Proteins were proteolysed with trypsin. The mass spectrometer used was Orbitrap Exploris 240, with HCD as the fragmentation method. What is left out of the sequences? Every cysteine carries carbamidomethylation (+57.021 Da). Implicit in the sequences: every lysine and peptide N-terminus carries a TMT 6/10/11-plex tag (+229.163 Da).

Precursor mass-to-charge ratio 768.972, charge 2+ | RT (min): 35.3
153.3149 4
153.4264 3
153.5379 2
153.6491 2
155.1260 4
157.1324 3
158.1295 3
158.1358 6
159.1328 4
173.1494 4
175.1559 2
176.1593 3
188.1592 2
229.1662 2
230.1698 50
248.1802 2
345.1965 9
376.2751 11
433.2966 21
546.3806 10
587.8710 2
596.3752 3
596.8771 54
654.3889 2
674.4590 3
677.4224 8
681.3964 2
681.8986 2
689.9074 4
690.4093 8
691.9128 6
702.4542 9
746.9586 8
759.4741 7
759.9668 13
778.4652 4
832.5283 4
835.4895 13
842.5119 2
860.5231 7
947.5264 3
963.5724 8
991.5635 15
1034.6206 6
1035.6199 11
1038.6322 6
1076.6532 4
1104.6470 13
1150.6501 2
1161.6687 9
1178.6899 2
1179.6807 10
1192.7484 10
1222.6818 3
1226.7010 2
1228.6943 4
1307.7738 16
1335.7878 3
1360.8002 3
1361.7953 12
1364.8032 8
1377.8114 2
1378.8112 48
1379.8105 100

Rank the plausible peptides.
DKGTMLGK (prob. 0.99)

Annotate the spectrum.
230.1698,cleaved tag
345.1965,b1
376.2751,y1
433.2966,y2
546.3806,y3
587.8710,y7-H2O²⁺
596.8771,y7²⁺
674.4590,a2
677.4224,y4
702.4542,b2
759.4741,b3
759.9668,p-H2O²⁺
778.4652,y5
832.5283,a4
835.4895,y6
842.5119,b4-H2O
860.5231,b4
963.5724,a5
991.5635,b5
1076.6532,a6
1104.6470,b6
1161.6687,b7
1192.7484,y7

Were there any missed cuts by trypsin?
Number missed: 1, directly after K2.

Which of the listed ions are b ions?
b1, b2, b3, b4, b5, b6 and b7.

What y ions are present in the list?
y1, y2, y3, y4, y5, y6 and y7.

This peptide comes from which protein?
Carbamoyl-phosphate synthase [ammonia], mitochondrial (Cps1, Q8C196), residues 175 to 182.